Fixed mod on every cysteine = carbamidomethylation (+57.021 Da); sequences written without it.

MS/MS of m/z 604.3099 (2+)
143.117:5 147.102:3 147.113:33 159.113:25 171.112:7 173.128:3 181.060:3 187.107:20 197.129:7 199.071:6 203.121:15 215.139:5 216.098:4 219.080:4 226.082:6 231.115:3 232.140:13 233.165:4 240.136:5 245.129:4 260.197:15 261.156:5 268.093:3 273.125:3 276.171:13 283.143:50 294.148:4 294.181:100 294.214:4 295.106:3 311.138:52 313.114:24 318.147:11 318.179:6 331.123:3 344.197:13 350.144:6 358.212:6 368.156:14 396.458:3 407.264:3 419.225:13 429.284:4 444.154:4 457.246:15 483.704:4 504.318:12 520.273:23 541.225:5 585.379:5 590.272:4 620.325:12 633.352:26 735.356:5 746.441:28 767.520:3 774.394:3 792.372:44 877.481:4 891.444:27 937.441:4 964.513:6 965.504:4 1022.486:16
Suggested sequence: ENSMLLTTGNK
Probability correct: 0.90
Modifications: none; Monoisotopic mass: 1206.5914 Da; Precursor error: +11.4 ppm; Explained intensity: 24%; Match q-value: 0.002; Source protein: Glutamine-dependent NAD(+) synthetase (nadE, A0A1Z3N3V3); Residues: 396-406; Protein's organism: Bdellovibrio bacteriovorus; Stretches of unproven order: E1-N2
Assigned peaks: y1+ 147.113, y7+ 746.441, y6+ 633.352, b3-H2O+ 313.114, y5+ 520.273, y4+ 419.225, b2-H2O+ 226.082, y9+ 964.513, y3+ 318.179, y2+ 261.156, b4-H2O+ 444.154, y8+ 877.481, a2+ 216.098, b3+ 331.123

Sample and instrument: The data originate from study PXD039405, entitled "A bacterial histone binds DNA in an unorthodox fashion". Sample details: organism: Bdellovibrio bacteriovorus; material: cells; extract: whole cell extract; method: Q Exactive, HCD, 120 min gradient. Protein digestion was performed with trypsin. Acquired with HCD fragmentation.